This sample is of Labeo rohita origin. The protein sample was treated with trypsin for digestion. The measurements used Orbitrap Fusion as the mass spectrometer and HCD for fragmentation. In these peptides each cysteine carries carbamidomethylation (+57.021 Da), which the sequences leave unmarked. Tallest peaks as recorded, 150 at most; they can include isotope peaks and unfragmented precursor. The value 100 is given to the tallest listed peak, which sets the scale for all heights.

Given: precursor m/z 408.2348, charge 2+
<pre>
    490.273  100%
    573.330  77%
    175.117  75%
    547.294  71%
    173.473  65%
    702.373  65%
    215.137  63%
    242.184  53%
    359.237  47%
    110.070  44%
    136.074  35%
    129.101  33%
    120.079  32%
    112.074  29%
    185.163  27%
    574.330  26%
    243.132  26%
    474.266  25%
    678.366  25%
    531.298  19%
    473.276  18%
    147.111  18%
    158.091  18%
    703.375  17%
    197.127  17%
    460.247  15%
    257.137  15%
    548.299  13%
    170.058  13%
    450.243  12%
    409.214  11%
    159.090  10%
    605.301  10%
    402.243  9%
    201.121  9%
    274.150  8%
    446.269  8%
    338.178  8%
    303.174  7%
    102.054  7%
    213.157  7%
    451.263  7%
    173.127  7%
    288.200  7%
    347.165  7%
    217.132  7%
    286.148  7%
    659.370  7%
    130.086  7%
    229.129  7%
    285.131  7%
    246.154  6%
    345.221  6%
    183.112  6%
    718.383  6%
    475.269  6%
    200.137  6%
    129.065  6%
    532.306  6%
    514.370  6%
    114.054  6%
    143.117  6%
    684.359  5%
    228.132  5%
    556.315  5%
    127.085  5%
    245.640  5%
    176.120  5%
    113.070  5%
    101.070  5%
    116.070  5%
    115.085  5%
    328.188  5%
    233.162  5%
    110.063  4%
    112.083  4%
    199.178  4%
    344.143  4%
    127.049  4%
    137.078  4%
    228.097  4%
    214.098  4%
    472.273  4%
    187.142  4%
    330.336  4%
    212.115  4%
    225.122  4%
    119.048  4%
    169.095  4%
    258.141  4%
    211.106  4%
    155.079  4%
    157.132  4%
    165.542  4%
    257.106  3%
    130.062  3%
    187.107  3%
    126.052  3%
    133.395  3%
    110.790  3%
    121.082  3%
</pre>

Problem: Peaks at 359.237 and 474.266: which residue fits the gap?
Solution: The peaks are 115.029 apart, matching aspartate (D) with residue mass 115.027.

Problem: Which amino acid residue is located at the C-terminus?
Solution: That is arginine (R).

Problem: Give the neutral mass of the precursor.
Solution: It is 814.455 Da, since (m/z − 1.00728) × 2 gives that value.

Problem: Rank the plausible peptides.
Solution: IEVDLAR
Confidence: firm

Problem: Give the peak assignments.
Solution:
573.330: y5
175.117: y1
702.373: y6
215.137: a2
359.237: y3
574.330: y5 isotope
243.132: b2
474.266: y4
158.091: y1-17
703.375: y6 isotope
102.054: immonium E
229.129: y2-17
246.154: y2
475.269: y4 isotope
684.359: y6-18
176.120: y1 isotope
344.143: int(EVD)
225.122: b2-18